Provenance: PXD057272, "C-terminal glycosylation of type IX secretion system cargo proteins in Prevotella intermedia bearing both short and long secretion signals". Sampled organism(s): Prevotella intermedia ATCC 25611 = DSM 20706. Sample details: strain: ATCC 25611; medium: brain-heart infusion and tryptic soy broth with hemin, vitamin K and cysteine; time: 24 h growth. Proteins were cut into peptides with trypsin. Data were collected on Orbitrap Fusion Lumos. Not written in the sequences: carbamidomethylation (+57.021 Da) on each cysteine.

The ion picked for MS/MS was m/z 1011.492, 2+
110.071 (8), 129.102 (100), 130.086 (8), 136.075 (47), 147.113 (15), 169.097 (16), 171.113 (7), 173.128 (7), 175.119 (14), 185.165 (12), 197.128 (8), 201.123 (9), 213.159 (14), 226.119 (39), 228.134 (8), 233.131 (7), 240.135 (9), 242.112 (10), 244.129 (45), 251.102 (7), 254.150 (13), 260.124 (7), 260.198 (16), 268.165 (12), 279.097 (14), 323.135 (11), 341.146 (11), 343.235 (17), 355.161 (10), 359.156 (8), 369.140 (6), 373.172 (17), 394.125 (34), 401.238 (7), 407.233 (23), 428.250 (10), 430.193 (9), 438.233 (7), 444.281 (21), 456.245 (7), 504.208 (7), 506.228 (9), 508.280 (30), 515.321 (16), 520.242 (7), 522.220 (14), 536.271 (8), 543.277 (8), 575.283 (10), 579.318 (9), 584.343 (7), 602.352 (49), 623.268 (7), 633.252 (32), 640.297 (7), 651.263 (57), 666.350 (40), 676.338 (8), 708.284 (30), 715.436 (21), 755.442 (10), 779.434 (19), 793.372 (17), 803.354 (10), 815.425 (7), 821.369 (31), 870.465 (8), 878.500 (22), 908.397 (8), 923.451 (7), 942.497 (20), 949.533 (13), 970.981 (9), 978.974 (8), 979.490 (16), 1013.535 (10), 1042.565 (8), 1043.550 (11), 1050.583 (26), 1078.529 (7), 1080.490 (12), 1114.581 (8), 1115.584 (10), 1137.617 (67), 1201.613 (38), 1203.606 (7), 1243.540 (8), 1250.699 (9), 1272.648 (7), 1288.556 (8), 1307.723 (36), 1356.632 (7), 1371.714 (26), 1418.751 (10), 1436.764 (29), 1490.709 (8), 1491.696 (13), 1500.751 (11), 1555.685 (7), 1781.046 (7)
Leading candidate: YDDKEGISTAYISATM[Oxidation]LK, confident, 99%
Mods: oxidation on M16
Elemental formula: C88H140N20O32S
Calculated monoisotopic mass: 2020.9663 Da
Cleavages seen: 16 of 17
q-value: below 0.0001
Source protein: DUF4252 domain-containing protein (CTM46_02600, A0A1P8JIE0)
Location: 27-44
Order not fixed by the main ion series: Y1-D2
Marked peaks: 147.113 (y1); 260.198 (y2); 407.233 (y3); 508.280 (y4); 579.318 (y5); 666.350 (y6); 779.434 (y7); 942.497 (y8); 1013.535 (y9); 1114.581 (y10); 1201.613 (y11); 1371.714 (y13); 1500.751 (y14); 279.097 (b2); 394.125 (b3); 522.220 (b4); 651.263 (b5); 708.284 (b6); 821.369 (b7); 908.397 (b8); 1080.490 (b10); 1243.540 (b11); 1356.632 (b12); 129.102 (y1-H2O); 130.086 (y1-NH3); 343.235 (y3-CH4SO); 444.281 (y4-CH4SO); 515.321 (y5-CH4SO); 602.352 (y6-CH4SO); 715.436 (y7-CH4SO); 878.500 (y8-CH4SO); 949.533 (y9-CH4SO); 1050.583 (y10-CH4SO); 1137.617 (y11-CH4SO); 1250.699 (y12-CH4SO); 1307.723 (y13-CH4SO); 1436.764 (y14-CH4SO); 504.208 (b4-H2O); 633.252 (b5-H2O); 803.354 (b7-H2O); 251.102 (a2); 623.268 (a5); 793.372 (a7); 979.490 (precursor-CH4SO++); 242.112 (internal-STA-H2O); 260.124 (internal-STA); 355.161 (internal-DKE-H2O); 359.156 (internal-DDK); 373.172 (internal-DKE); 428.250 (internal-KEGI); 430.193 (internal-DKEG); 136.075 (Y immonium); 1115.584 (y10 M+1)